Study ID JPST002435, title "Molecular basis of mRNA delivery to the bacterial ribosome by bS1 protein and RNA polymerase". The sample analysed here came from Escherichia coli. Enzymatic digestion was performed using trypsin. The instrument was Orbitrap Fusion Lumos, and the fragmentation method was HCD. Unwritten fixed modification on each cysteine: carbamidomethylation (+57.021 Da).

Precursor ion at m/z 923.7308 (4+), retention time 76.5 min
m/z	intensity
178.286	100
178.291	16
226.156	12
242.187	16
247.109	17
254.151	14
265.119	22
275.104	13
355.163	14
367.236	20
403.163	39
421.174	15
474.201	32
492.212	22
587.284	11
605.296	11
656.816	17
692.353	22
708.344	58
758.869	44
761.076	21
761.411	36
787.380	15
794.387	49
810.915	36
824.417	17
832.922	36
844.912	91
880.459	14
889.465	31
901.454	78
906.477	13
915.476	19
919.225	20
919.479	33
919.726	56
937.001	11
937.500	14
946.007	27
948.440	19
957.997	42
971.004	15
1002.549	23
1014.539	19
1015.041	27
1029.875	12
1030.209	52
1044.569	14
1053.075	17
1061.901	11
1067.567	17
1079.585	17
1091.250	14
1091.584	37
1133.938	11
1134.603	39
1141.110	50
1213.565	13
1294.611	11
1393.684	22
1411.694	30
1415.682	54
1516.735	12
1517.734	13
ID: EYQAIEQLAEHVPGVLLLTATPEQLGME[Methyl]SHFAR [unlikely]
Observed mass: 3690.894 Da
Fragment annotation:
948.440 y8
1415.682 y12
708.344 y12 2+
1516.735 y13
758.869 y13 2+
794.387 y14 2+
844.912 y15 2+
901.454 y16 2+
957.997 y17 2+
1014.539 y18 2+
1141.110 y21 2+
761.076 y21 3+
906.477 y25 3+
1029.875 y28 3+
1067.567 y29 3+
1091.250 y30 3+
1133.938 y31 3+
421.174 b3
492.212 b4
605.296 b5
656.816 b11 2+
1411.694 b12
832.922 b15 2+
889.465 b16 2+
946.007 b17 2+
1002.549 b18 2+
1053.075 b19 2+
275.104 b2-H2O
403.163 b3-H2O
474.201 b4-H2O
587.284 b5-H2O
1294.611 b11-H2O
1393.684 b12-H2O
880.459 b16-H2O 2+
937.001 b17-H2O 2+
937.500 b17-NH3 2+
1044.569 b19-NH3 2+
1079.585 b20-H2O 2+
265.119 a2
919.225 prec-H2O 4+
919.479 prec-NH3 4+
254.151 int. VPG
355.163 int. PEQ
367.236 int. PGVL
761.411 y21 3+ 13C
919.726 prec-NH3 4+ 13C
1015.041 y18 2+ 13C
1091.584 y30 3+ 13C
1517.734 y13 13C